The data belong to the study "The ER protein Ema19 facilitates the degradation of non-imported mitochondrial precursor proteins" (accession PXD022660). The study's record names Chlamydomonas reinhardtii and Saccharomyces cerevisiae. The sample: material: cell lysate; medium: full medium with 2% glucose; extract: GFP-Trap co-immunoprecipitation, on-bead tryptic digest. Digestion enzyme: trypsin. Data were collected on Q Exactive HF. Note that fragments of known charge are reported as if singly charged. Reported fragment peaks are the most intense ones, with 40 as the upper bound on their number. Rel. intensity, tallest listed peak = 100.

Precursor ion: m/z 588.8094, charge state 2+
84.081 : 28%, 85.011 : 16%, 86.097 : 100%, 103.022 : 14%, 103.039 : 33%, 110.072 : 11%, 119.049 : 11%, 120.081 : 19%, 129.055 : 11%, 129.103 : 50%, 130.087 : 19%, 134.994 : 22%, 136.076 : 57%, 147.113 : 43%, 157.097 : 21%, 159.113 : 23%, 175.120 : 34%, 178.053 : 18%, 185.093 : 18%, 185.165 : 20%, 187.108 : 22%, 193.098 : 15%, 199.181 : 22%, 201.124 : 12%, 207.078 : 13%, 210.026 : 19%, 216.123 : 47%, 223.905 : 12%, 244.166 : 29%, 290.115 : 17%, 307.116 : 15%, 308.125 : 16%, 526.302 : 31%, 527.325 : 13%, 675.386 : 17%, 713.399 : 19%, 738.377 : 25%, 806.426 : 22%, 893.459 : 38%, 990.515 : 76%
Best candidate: VSPSMC[Carbamidomethyl]GVIVK - 99%
Molecular formula: C50H89N13O15S2
Calculated mass: 1175.6043 Da
Precursor error: -0.0 ppm
Explained intensity: 42%
Protein match: Mediator of RNA polymerase II transcription subunit 16 (SIN4, P32259)
Order not shown by the fragments: V1-S2, C6-V10
Fragment matches:
- 86.097: Imm-L/I
- 990.515: y9
- 129.103: y1-H2O
- 147.113: y1
- 893.459: y8
- 84.081: Imm-K-NH3
- 159.113: a2
- 187.108: b2
- 806.426: y7
- 130.087: y1-NH3
- 675.386: y6